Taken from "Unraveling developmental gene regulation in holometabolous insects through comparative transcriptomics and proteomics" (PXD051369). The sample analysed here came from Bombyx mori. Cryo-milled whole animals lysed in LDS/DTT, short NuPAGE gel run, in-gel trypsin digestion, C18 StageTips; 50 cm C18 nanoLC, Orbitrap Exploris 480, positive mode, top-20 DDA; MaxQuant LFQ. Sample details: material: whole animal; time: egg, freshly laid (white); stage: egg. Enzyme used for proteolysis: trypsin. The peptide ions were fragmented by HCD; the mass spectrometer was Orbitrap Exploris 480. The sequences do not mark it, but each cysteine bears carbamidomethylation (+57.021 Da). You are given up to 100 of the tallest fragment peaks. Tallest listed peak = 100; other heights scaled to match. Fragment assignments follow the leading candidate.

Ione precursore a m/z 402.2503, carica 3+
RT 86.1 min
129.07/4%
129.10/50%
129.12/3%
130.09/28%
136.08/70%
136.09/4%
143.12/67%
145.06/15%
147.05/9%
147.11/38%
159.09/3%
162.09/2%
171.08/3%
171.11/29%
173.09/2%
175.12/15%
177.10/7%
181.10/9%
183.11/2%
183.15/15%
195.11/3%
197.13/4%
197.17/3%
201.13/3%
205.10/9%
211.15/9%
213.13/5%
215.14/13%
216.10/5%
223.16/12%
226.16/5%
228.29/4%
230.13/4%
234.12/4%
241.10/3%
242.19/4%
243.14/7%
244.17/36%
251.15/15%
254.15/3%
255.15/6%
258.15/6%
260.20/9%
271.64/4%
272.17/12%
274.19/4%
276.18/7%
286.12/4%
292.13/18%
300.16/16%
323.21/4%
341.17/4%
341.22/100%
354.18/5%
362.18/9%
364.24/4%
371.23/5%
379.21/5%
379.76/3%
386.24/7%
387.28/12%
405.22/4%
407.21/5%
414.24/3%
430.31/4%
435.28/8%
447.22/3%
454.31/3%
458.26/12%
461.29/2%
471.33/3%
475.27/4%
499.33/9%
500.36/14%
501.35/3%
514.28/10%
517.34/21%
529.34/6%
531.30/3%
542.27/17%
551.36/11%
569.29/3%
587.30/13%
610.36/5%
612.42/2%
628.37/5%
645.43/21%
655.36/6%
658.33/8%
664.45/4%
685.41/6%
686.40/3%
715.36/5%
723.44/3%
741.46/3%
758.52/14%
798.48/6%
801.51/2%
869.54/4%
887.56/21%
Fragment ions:
129.10  y1-H2O
147.11  y1
130.09  y1-NH3
517.34  y5
887.56  y8
645.43  y6
300.16  int(GIE)
758.52  y7
499.33  y5-H2O
205.10  b2
260.20  y2
435.28  y8-H2O^2
177.10  a2
386.24  int(IKSG)
258.15  int(SGL)
529.34  y10^2
371.23  int(EIK)
379.21  b7-H2O^2
869.54  y8-H2O
430.31  y4
242.19  y2-H2O
379.76  y7^2
447.22  b4
Proposed peptide: FGIEIKSGLIK
ID confidence: 0.99
Not ruled out: none in contention
Modified residues: none; Molecular formula: C57H97N13O15; Theoretical neutral mass: 1203.7227 Da; Mass error: +5.3 ppm; Cleavages seen: 9 of 10; Order not fixed by the main ion series: G8-L9
Likely co-fragmented peptide: YQIHIPLPPK, 3+, precursor 402.57. Ions: y2 244.17, b2 292.13, y3 341.22, b3 405.22, y4 454.31, b4 542.27, y5 551.36, b5 655.36, y6 664.45